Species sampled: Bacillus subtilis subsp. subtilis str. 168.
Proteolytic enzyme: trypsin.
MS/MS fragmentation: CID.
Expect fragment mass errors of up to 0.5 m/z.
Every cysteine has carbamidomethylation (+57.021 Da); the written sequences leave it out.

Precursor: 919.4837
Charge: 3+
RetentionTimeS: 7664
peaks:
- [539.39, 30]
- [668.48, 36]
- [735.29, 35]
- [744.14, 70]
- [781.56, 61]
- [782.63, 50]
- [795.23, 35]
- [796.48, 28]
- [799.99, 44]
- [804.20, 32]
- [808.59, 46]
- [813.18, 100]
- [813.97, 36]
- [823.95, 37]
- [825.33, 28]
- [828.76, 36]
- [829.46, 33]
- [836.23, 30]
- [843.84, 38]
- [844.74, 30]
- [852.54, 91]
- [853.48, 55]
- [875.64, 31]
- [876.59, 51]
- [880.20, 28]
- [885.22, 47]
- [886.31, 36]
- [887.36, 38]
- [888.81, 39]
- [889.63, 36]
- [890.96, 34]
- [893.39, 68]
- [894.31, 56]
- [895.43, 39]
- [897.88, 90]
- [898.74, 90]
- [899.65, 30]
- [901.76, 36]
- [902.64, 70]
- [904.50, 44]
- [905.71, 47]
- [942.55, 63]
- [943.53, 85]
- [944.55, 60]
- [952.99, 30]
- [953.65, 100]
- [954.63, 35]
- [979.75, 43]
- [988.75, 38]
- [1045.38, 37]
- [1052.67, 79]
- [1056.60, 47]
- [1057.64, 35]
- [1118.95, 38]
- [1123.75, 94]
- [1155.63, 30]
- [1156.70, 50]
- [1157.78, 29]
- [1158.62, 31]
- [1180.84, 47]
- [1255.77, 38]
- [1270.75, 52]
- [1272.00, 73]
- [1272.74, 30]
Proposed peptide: FSASLQRNGLGGLNAFAVTAIEAAYSK [good]
Elemental formula: C123H194N34O38; Calculated mass: 2755.4293 Da; Mass error: -0.0 ppm; Cleavages seen: 11 of 26; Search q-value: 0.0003; Protein: Cystathionine beta-lyase PatB (patB, Q08432); Protein positions: 257-283; Taxon: Bacillus subtilis; Measured neutral mass: 2755.429 Da; Residues the ladder does not order: F1-N8, L10-A15, Y25-K27
Ion assignments: 539.39 [y5], 668.48 [y6], 744.14 [b15^2], 781.56 [y7], 852.54 [y8], 853.48 [y8+i], 898.74 [y18^2], 902.64 [b18^2], 904.50 [b8], 952.99 [b19^2], 953.65 [y9], 954.63 [y9+i], 988.75 [b20^2], 1045.38 [b21^2], 1052.67 [y10], 1123.75 [y11], 1180.84 [b24^2], 1270.75 [y12]